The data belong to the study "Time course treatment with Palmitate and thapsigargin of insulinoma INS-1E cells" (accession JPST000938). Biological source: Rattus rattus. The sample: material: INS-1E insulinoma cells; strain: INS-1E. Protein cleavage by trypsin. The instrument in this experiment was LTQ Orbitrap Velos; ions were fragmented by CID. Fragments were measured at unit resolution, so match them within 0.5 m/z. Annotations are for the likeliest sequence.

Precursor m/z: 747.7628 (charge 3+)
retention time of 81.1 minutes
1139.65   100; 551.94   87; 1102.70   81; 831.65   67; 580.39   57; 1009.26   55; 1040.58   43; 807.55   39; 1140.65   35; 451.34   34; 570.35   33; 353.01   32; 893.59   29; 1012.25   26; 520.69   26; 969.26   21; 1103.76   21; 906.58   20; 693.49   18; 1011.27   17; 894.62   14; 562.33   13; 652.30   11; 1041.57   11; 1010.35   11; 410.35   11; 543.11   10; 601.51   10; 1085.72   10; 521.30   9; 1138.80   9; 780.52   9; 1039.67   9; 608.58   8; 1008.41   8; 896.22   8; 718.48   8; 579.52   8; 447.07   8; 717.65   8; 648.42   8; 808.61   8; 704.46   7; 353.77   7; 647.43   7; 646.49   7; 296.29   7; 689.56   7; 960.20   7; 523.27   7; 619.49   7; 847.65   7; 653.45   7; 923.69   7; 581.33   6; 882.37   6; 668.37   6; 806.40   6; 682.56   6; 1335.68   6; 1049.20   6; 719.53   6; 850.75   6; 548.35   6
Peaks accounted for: y1 at 451.34, y2 at 580.39, y3 at 693.49, y4 at 807.55, y5 at 906.58, y7 at 1102.70, y7++ at 551.94, y8++ at 601.51, b4 at 780.52, b5 at 893.59, b6 at 1040.58, b7 at 1139.65, b7++ at 570.35, b9 at 1335.68, b9++ at 668.37, b12++ at 831.65, b13++ at 896.22, y7-NH3 at 1085.72, y7-H2O++ at 543.11, y2 M+1 at 581.33, y4 M+1 at 808.61, b5 M+1 at 894.62, b6 M+1 at 1041.57, y7 M+1 at 1103.76, b7 M+1 at 1140.65
Possible peptides: {"(itraq8)-DSLC(cam)LFVPVVNLEK(itraq8)": 0.99}
Calculated mass: 2240.2700 Da; Bonds covered: 9 of 13; Measured neutral mass: 2240.267 Da